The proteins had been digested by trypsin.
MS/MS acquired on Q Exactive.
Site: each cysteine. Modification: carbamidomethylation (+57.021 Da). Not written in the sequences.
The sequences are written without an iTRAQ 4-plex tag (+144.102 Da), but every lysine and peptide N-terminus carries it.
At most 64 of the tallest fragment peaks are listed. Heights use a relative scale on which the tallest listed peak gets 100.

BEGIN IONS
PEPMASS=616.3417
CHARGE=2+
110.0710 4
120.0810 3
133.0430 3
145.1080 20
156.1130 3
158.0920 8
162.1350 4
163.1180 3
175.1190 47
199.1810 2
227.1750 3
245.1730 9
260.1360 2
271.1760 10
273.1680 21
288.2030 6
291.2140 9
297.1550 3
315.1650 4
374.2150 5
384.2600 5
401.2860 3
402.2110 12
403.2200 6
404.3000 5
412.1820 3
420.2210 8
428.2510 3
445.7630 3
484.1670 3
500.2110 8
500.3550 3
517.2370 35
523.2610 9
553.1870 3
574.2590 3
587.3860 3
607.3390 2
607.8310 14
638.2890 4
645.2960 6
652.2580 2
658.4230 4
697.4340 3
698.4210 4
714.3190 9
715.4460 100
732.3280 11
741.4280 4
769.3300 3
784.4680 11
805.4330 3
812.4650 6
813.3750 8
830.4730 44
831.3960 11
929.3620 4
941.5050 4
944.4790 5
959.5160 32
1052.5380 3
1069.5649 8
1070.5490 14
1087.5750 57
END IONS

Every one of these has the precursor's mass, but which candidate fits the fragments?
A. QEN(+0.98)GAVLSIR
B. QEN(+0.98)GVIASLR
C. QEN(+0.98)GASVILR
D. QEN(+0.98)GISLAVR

Select C (QEN(+0.98)GASVILR).

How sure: very high, 99%
Fragment assignments:
* 175.1190 = y1 +R
* 288.2030 = y2 +L
* 401.2860 = y3 +I
* 500.3550 = y4 +V
* 587.3860 = y5 +S
* 658.4230 = y6 +A
* 715.4460 = y7 +G
* 830.4730 = y8 +N(+0.98)
* 959.5160 = y9 +E
* 273.1680 = b1 +Q
* 402.2110 = b2 +E
* 517.2370 = b3 +N(+0.98)
* 574.2590 = b4 +G
* 645.2960 = b5 +A
* 732.3280 = b6 +S
* 831.3960 = b7 +V
* 944.4790 = b8 +I
* 158.0920 = y1-NH3
* 271.1760 = y2-NH3
* 384.2600 = y3-NH3
* 697.4340 = y7-H2O
* 698.4210 = y7-NH3
* 812.4650 = y8-H2O
* 941.5050 = y9-H2O
* 500.2110 = b3-NH3
* 714.3190 = b6-H2O
* 245.1730 = a1
* 374.2150 = a2
* 607.3390 = p-H2O^2
* 607.8310 = p-NH3^2
* 199.1810 = internal-IL-CO
* 227.1750 = internal-IL
* 315.1650 = internal-GASV
* 145.1080 = intact tag